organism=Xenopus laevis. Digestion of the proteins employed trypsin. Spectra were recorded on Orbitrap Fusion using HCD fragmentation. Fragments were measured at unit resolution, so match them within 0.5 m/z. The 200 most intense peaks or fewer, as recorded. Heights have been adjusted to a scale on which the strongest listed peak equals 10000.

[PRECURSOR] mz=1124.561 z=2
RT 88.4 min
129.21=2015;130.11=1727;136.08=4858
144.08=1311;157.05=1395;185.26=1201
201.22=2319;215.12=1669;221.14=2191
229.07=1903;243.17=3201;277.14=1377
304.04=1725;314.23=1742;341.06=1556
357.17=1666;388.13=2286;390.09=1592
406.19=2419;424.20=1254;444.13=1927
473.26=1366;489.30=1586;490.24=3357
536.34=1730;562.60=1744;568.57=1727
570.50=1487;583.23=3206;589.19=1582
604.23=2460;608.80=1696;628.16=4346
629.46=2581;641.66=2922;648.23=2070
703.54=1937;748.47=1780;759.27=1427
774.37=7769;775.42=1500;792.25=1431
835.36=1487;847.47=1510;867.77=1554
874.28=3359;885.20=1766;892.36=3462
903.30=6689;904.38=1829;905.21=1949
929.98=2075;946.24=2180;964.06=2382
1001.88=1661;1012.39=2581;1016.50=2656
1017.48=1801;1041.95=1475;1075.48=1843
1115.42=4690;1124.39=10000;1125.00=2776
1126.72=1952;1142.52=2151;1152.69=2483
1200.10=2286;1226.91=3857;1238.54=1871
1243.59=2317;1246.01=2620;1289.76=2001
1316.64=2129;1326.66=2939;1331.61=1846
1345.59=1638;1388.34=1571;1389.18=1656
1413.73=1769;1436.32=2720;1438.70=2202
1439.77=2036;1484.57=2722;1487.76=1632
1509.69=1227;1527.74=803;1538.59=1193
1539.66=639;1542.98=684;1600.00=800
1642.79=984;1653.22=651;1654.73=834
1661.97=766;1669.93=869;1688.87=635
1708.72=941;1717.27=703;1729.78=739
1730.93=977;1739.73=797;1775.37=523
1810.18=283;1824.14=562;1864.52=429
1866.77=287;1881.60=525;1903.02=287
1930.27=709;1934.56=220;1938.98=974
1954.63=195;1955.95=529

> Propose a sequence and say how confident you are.
ELYLSDNGIQVIEGLDNNNK - 99%

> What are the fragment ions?
- y4, 489.30
- y5, 604.23
- y7, 774.37
- y8, 903.30
- y9, 1016.50
- y11, 1243.59
- y13, 1413.73
- y14, 1527.74
- y15, 1642.79
- y16, 1729.78
- b3, 406.19
- b7, 835.36
- b8, 892.36
- b12, 1345.59
- y3-H2O, 357.17
- b3-H2O, 388.13
- b8-H2O, 874.28
- a2, 215.12
- b2 or y2-H2O, 243.17
- immonium Y, 136.08
- y7 M+1, 775.42
- y8 M+1, 904.38
- y9 M+1, 1017.48
- y16 M+1, 1730.93